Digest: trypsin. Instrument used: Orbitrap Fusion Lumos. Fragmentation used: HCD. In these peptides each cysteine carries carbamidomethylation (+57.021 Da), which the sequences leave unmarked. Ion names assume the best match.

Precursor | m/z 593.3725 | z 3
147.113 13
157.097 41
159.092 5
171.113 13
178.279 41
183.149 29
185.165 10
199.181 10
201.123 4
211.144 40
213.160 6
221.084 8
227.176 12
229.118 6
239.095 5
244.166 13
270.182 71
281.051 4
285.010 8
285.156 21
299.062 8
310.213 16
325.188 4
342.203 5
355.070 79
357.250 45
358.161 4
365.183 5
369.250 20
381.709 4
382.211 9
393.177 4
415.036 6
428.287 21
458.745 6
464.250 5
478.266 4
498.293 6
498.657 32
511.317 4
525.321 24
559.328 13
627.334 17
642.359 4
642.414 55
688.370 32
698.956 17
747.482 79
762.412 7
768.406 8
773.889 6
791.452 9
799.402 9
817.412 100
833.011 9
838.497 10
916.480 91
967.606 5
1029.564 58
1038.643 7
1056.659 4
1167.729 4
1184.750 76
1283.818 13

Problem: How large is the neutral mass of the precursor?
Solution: That works out to 1777.096 Da: (m/z − 1.00728) × 3.

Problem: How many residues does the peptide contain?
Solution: 16 residues long.

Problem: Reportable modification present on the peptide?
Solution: No, none to report.

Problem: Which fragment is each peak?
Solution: 147.113 [y1 +K], 747.482 [y6], 1184.750 [y10], 1283.818 [y11 +V], 642.414 [y11(2+)], 698.956 [y12(2+) +I], 498.657 [y13(3+) +P], 833.011 [y15(2+) +GN], 171.113 [b2 +LG], 285.156 [b3 +N], 382.211 [b4 +P], 201.123 [y2-17], 1167.729 [y10-17], 365.183 [b4-17], 478.266 [b5-17], 310.213 [int. PIV], 325.188 [int. NPI]

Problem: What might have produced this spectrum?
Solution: LGNPIVPLNIRLFLAK (99%)